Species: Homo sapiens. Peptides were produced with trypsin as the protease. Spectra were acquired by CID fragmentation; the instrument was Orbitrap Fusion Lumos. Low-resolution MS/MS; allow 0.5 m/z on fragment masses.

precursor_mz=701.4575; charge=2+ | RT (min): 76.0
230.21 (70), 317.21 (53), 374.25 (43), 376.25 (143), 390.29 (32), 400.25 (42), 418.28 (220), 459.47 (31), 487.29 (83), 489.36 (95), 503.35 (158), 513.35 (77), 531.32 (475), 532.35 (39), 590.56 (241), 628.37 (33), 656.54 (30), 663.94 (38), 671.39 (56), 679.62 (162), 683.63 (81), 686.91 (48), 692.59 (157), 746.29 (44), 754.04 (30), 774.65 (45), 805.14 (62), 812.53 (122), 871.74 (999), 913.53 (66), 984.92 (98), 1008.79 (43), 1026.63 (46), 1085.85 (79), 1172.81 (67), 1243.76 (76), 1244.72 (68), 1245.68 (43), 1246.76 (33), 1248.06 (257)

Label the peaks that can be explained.
y1 +K(tmt) = 376.25; y2 +L = 489.36; y3 +T = 590.56; y5 +AI = 774.65; y6 +P = 871.74; y8 +TL = 1085.85; b1 +(tmt)-S = 317.21; b2 +T = 418.28; b3 +L = 531.32; b4 +P = 628.37; b6 +AI = 812.53; b7 +T = 913.53; b8 +L = 1026.63; b2-H2O = 400.25; b3-H2O = 513.35; b8-H2O = 1008.79; a2 = 390.29; a3 = 503.35; a5 = 671.39; p-H2O^2+ = 692.59; b3 13C = 532.35

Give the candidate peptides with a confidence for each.
#1 (tmt)-STLPAITLK(tmt)	0.99